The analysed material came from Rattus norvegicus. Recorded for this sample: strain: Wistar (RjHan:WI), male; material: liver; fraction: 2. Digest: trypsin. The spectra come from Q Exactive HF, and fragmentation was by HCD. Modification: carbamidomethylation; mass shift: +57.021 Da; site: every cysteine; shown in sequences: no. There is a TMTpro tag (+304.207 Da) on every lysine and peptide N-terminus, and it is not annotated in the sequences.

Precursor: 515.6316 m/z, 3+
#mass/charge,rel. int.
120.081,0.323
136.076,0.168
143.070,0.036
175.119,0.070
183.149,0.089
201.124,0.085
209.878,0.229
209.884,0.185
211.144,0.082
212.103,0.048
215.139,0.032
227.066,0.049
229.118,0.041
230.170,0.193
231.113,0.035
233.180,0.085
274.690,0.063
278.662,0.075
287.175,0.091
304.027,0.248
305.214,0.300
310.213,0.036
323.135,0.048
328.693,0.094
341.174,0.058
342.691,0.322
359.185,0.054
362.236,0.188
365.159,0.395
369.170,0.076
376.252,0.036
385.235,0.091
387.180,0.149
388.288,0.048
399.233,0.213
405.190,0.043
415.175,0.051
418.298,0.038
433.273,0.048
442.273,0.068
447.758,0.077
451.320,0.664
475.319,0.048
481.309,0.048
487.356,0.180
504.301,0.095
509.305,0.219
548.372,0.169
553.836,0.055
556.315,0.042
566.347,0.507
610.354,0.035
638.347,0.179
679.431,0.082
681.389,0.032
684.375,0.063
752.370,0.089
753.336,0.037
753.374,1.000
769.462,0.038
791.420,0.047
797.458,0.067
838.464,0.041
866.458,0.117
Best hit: GFEDLLDK (confidence 0.99)
Mass error: -0.9 ppm | Backbone bonds with an ion: 7 of 7 | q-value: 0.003 | Protein's organism: Rattus norvegicus | Neutral mass: 1543.873 Da | Order not fixed by the main ion series: none
Assignments:
b4: 753.374
y1: 451.320
y2: 566.347
F immonium: 120.081
whole tag: 305.214
b2: 509.305
b1: 362.236
b3: 638.347
b5: 866.458
y3: 679.431
a2: 481.309
a5: 838.464
a3: 610.354